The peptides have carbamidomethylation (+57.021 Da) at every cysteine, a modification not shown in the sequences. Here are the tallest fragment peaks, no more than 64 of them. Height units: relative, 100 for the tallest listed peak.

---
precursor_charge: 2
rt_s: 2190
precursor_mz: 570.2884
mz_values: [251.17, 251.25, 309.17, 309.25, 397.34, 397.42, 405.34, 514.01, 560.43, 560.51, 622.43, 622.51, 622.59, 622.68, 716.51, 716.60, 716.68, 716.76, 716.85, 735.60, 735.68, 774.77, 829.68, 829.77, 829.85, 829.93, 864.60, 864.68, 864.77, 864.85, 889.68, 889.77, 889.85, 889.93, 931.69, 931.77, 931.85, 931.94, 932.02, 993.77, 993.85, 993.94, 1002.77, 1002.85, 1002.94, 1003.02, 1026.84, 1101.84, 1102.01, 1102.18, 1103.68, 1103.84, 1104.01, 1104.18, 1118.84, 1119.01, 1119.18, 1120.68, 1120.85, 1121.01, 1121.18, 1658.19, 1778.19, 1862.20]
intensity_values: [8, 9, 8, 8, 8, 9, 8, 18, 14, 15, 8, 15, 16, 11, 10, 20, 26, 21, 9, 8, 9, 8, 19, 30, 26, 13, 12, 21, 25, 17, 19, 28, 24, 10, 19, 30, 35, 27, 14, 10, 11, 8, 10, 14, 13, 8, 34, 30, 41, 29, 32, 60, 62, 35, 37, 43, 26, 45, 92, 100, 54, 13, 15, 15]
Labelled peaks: 405.34: y3 | 622.59: b6 | 735.68: b7 | 864.77: b8 | 931.85: y8 | 993.85: b9 | 1002.85: y9
Shortlist:
* HAGIQDIEEK	high
Elemental formula: C48H78N14O18; Precursor mass error: +0.3 ppm; Matched intensity: 8%; Bonds covered: 6 of 9; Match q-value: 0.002; Precursor neutral mass: 1138.562 Da; Stretches of unproven order: G3-D6

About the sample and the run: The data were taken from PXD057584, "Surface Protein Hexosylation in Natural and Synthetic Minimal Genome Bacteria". Species listed for the study: Mycoplasmoides genitalium G37 and Mycoplasma mycoides subsp. capri str. GM12. Recorded for this sample: strain: JCVI-Syn3A; material: membrane-enriched cell fraction; genotype: synthetic minimal genome; medium: SP4 medium with 3 mg/mL maltose; time: stationary phase; extract: trypsin/Lys-C digest, C18 cleanup. Proteins were cut into peptides with trypsin. The spectra were recorded on LTQ Orbitrap Velos Pro. Fragment tolerance: 0.5 m/z.